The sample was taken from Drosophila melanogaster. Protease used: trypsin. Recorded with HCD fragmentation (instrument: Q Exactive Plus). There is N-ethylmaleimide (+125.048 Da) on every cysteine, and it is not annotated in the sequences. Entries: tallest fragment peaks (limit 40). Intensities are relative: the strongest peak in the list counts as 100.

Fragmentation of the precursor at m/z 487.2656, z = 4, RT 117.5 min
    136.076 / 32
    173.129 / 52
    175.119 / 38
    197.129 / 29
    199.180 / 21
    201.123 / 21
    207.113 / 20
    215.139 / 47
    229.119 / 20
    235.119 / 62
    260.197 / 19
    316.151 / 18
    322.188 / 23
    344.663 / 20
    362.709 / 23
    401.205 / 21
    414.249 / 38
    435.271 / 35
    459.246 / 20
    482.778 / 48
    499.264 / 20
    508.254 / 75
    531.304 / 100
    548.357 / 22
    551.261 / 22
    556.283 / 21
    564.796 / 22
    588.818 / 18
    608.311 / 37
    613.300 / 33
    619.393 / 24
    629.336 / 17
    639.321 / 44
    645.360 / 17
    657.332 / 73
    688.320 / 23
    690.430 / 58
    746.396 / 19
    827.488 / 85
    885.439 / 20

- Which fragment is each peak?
  y1 at 175.119 | y2 at 322.188 | y3 at 435.271 | y4 at 548.357 | y5 at 619.393 | y6 at 690.430 | y7 at 827.488 | y7^2 at 414.249 | y8^2 at 482.778 | y9^2 at 531.304 | y10^2 at 588.818 | y11^2 at 645.360 | b5 at 499.264 | b6 at 556.283 | b7 at 657.332 | b9 at 885.439 | b7-H2O at 639.321 | a7 at 629.336 | int TL-H2O at 197.129 | int LD-CO at 201.123 | int TL at 215.139 | int LD at 229.119 | int PH at 235.119

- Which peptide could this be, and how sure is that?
  GLRGDGTLDPHHAAILFR (prob. 0.99)

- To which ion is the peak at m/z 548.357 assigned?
  The ion observed at m/z 548.357 is y4. It represents the last 4 residues (ILFR), charge 1+.

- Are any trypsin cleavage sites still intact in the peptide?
  The enzyme failed to cut after R3, giving a count of 1.

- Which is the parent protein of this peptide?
  LD22662p (SNF4Agamma, Q9VDD2), residues 879 to 896.

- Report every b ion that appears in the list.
  b5, b6, b7 and b9.